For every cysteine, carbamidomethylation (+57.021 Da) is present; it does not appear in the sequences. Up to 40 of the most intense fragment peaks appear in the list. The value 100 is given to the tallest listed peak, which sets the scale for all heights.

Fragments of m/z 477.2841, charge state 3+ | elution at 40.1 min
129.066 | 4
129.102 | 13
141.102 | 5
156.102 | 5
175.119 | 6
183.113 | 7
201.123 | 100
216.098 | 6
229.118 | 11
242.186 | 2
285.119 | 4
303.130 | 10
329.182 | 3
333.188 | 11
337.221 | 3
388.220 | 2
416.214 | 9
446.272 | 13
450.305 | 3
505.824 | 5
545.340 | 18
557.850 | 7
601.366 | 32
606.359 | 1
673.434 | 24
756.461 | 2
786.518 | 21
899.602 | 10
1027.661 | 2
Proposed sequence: DLSSQLLKVLGTR (0.99)
PTMs: none; Elemental formula: C62H112N18O20; Error: +0.3 ppm; Explained intensity: 89%; Bonds covered: 10 of 12; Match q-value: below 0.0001; Protein: Cytoplasmic dynein 1 heavy chain 1 (DYNC1H1, Q14204); Organism: Homo sapiens; Residues the ladder does not order: D1-L2, G11-T12
Ions assigned: y_1 at 175.12, a_2 at 201.12, internal SQ at 216.10, b_2 at 229.12, internal LK at 242.19, internal SSQ-H2O at 285.12, internal SSQ at 303.13, internal SQL at 329.18, y_3 at 333.19, y_6++ at 337.22, internal LSSQ at 416.21, y_4 at 446.27, y_8++ at 450.31, y_9-NH3++ at 505.82, y_5 at 545.34, y_10++ at 557.85, y_11++ at 601.37, y_6 at 673.43, y_7 at 786.52, y_8 at 899.60, y_9 at 1027.66

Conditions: Organism of origin: Homo sapiens. Digested with trypsin. The spectra were recorded with HCD fragmentation.